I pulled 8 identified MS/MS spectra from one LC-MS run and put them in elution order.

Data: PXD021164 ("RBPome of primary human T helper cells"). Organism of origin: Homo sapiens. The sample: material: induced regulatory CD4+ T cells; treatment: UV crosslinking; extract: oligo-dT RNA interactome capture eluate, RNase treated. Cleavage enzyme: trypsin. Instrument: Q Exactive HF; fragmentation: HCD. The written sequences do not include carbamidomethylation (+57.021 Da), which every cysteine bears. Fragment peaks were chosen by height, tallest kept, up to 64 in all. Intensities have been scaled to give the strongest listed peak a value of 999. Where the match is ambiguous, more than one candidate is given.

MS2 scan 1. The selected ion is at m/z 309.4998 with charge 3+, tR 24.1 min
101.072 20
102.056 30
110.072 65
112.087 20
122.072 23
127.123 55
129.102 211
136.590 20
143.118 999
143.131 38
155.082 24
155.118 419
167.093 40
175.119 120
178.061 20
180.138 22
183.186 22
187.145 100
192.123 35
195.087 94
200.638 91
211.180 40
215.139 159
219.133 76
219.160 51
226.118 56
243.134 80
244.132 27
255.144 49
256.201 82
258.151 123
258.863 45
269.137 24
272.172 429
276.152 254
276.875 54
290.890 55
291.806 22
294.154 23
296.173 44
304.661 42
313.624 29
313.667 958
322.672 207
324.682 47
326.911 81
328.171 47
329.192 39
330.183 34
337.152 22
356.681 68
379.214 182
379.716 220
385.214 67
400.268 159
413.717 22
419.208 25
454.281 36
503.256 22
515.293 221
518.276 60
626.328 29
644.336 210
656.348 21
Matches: {"TLGHVM(ox)PR": "confident, 99%"}
PTMs: oxidation on M6
Mass error: -3.0 ppm
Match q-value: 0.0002
Protein: 5'-3' exoribonuclease 2 (XRN2, Q9H0D6)
Fragment annotation: 272.172 y2+ | 215.139 b2+ | 175.119 y1+ | 187.145 a2+ | 356.681 y6++ | 110.072 imm(H) | 518.276 y4+ | 255.144 y2-NH3+ | 324.682 y6-CH4SO++ | 454.281 y4-CH4SO+ | 419.208 y3+ | 112.087 imm(R-NH3) | 136.590 y2++

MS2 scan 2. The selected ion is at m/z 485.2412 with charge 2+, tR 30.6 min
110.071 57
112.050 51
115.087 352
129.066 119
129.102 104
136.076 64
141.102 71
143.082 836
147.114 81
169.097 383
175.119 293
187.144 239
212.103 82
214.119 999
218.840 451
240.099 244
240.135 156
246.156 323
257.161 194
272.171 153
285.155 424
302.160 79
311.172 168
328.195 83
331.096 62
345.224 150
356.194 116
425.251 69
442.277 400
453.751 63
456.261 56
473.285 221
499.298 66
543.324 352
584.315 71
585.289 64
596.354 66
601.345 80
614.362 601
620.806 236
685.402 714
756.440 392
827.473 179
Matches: {"(pyro)-QQEQQVAR": "confident, 99%"}
PTMs: cyclisation to pyroglutamate on the N-terminus
Mass error: +0.3 ppm
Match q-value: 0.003
Protein: Trinucleotide repeat-containing gene 6C protein (TNRC6C, Q9HCJ0)
Fragment annotation: 246.156 y2+ | 175.119 y1+ | 240.099 b2+ | 473.285 y4+ | 345.224 y3+ | 328.195 y3-NH3+ | 212.103 a2+ | 601.345 y5+ | 584.315 y5-NH3+ | 456.261 y4-NH3+

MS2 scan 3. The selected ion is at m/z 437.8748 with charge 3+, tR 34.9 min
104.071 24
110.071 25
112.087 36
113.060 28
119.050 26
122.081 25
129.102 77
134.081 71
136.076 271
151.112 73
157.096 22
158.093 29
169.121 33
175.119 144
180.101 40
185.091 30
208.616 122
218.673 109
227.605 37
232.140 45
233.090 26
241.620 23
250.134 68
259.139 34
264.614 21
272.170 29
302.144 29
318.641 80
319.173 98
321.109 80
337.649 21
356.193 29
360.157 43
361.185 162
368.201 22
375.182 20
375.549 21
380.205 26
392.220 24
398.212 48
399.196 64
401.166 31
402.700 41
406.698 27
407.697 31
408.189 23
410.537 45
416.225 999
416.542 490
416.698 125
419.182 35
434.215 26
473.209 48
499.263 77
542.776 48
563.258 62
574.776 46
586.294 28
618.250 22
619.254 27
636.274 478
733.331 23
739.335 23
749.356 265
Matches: {"YNRSDIM(ox)PSGR": "confident, 99%"}
PTMs: oxidation on M7
Mass error: -0.9 ppm
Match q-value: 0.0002
Protein: Pumilio homolog 2 (PUM2, Q8TB72)
Fragment annotation: 416.225 y4+ | 416.542 p-CH4SO+++ | 636.274 b5+ | 136.076 imm(Y) | 749.356 b6+ | 175.119 y1+ | 208.616 y4++ | 319.173 y3+ | 318.641 b5++ | 499.263 y5-CH4SO+ | 399.196 y4-NH3+ | 563.258 y5+ | 473.209 int NRSD | 542.776 y10-CH4SO++ | 398.212 y4-H2O+ | 574.776 y10++ | 232.140 y2+ | 112.087 imm(R-NH3) | 185.091 int PS | 302.144 y3-NH3+ | 158.093 y1-NH3+ | 434.215 b3+ | 157.096 int PS-CO | 375.182 b6++

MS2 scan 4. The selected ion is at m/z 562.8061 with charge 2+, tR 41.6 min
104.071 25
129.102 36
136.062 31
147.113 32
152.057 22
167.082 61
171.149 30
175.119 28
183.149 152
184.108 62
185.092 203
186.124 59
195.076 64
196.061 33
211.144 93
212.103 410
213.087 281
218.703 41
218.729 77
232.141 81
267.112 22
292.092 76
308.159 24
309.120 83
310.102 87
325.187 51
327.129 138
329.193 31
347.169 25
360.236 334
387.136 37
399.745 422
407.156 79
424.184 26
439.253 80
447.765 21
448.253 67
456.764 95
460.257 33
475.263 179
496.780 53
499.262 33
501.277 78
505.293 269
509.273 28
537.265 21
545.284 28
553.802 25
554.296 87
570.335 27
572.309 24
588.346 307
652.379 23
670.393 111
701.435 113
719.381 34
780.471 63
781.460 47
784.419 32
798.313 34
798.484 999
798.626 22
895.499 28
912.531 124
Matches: {"DPNPIIDGRK": "confident, 99%"}
PTMs: none
Mass error: -0.8 ppm
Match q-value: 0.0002
Fragment annotation: 798.484 y7+ | 399.745 y7++ | 212.103 int PN | 360.236 y3+ | 588.346 y5+ | 213.087 b2+ | 505.293 y9++ | 185.092 a2+ | 475.263 y4+ | 183.149 int PI-CO | 327.129 b3+ | 912.531 y8+ | 701.435 y6+ | 456.764 y8++ | 211.144 int PI | 554.296 p-NH3++ | 310.102 b3-NH3+ | 309.120 b3-H2O+ | 439.253 int PIID | 407.156 b4-NH3+ | 448.253 y8-NH3++ | 195.076 b2-H2O+ | 780.471 y7-H2O+ | 184.108 int PN-CO | 496.780 y9-NH3++ | 325.187 int NPI | 781.460 y7-NH3+ | 129.102 y1-H2O+ | 147.113 y1+ | 895.499 y8-NH3+ | 509.273 a5+ | 570.335 y5-H2O+ | 424.184 b4+ | 553.802 p-H2O++ | 652.379 int PIIDGR | 537.265 b5+ | 447.765 y8-H2O++

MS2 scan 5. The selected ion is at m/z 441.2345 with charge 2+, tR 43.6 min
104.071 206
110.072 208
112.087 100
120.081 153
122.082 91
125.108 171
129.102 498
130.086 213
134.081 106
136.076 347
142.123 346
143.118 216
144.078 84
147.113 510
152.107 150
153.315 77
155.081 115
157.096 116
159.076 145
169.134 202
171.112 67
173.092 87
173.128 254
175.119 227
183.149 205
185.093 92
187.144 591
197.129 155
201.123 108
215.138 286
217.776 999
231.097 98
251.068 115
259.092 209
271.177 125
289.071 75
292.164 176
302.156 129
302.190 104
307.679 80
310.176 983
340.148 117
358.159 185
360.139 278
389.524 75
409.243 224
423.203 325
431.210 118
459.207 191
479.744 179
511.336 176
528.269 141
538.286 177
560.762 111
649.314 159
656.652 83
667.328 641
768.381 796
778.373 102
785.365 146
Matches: {"LTEEVYK": "confident, 99%"}
PTMs: none
Mass error: +0.3 ppm
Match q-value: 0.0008
Protein: TPR and ankyrin repeat-containing protein 1 (TRANK1, O15050)
Fragment annotation: 310.176 y2+ | 768.381 y6+ | 667.328 y5+ | 187.144 a2+ | 147.113 y1+ | 129.102 y1-H2O+ | 136.076 imm(Y) | 215.138 b2+ | 360.139 int TEE | 409.243 y3+ | 130.086 y1-NH3+ | 459.207 int TEEV | 358.159 int EEV | 538.286 y4+ | 292.164 y2-H2O+ | 649.314 y5-H2O+ | 197.129 b2-H2O+ | 340.148 int EEV-H2O

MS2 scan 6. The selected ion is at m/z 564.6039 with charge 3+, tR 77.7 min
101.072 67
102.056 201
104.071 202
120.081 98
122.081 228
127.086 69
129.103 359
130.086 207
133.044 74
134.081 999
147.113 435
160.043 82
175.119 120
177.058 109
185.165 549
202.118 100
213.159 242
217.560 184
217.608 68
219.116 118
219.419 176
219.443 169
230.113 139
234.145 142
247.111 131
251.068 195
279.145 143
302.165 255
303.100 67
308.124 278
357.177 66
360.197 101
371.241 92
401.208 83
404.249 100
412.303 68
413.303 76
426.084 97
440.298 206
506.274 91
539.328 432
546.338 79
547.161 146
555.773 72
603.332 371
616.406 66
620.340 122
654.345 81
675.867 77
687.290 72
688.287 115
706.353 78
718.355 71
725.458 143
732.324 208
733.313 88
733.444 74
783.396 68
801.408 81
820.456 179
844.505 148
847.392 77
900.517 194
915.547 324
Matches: {"M(ox)VIENELEDPAIM(ox)R": "probable, 90%"}
PTMs: oxidation on M1 and oxidation on M13
Mass error: -0.4 ppm
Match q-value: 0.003
Protein: Protein PAT1 homolog 1 (PATL1, Q86TB9)
Fragment annotation: 539.328 y5-CH4SO+ | 603.332 y5+ | 302.165 y5++ | 732.324 b6+ | 102.056 imm(E) | 247.111 b2+ | 175.119 y1+ | 219.116 a2+ | 360.197 b3+ | 371.241 y3-CH4SO+ | 506.274 y4+ | 847.392 y7+ | 718.355 y6+ | 783.396 y7-CH4SO+

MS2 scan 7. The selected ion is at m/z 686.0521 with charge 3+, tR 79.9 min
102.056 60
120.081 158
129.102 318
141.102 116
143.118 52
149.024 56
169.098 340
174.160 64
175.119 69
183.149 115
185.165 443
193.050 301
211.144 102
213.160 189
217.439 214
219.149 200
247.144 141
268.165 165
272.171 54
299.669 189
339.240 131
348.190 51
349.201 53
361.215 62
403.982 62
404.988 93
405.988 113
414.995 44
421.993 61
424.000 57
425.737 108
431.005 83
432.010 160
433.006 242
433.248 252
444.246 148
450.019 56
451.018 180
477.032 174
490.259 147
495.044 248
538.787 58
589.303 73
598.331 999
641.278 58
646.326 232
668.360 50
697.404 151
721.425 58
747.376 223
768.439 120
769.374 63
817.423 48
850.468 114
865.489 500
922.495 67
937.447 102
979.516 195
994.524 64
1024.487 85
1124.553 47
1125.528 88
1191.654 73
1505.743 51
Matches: {"VLPIKPADVEEPAVPQTPR": "confident, 99%"}
PTMs: none
Mass error: -1.0 ppm
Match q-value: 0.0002
Protein: RNA-binding protein 33 (RBM33, Q96EV2)
Fragment annotation: 598.331 y5+ | 865.489 y8+ | 185.165 a2+ | 433.248 y8++ | 213.160 b2+ | 299.669 y5++ | 268.165 int PAV | 697.404 y6+ | 339.240 int PIK | 768.439 y7+ | 1191.654 b11+ | 175.119 y1+ | 922.495 y17++ | 994.524 y9+ | 102.056 imm(E) | 641.278 int PADVEE | 272.171 y2+ | 349.201 y6++ | 1505.743 y14+ | 817.423 y15++

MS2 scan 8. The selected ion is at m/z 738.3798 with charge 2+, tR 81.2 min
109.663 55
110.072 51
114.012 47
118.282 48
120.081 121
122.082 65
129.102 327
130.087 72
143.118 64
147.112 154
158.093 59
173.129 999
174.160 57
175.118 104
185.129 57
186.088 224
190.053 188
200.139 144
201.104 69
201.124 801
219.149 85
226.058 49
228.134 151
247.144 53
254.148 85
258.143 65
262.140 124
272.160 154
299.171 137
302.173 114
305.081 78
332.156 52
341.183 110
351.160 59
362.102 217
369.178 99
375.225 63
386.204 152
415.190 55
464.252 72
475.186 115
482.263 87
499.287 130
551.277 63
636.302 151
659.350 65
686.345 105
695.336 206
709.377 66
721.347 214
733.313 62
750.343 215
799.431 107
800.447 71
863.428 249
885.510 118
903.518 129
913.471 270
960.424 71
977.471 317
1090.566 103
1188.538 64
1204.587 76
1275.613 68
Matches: {"SLANLNLNNM(ox)LDK": "confident, 99%"}
PTMs: oxidation on M10
Mass error: +0.0 ppm
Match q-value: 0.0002
Protein: mRNA decay activator protein ZFP36L2 (ZFP36L2, P47974)
Fragment annotation: 173.129 a2+ | 201.124 b2+ | 129.102 y1-H2O+ | 977.471 y8+ | 913.471 y8-CH4SO+ | 863.428 y7+ | 186.088 int AN | 750.343 y6+ | 147.112 y1+ | 272.160 b3+ | 386.204 b4+ | 228.134 int NL | 636.302 y5+ | 200.139 int NL-CO | 299.171 int LAN | 499.287 b5+ | 262.140 y2+ | 799.431 y7-CH4SO+ | 686.345 y12-NH3++ | 1090.566 y9+ | 369.178 b4-NH3+ | 482.263 b5-NH3+ | 254.148 b3-H2O+ | 1204.587 y10+ | 130.087 y1-NH3+ | 709.377 b7-NH3+ | 375.225 y3+ | 733.313 y6-NH3+ | 158.093 int AN-CO | 185.129 int LA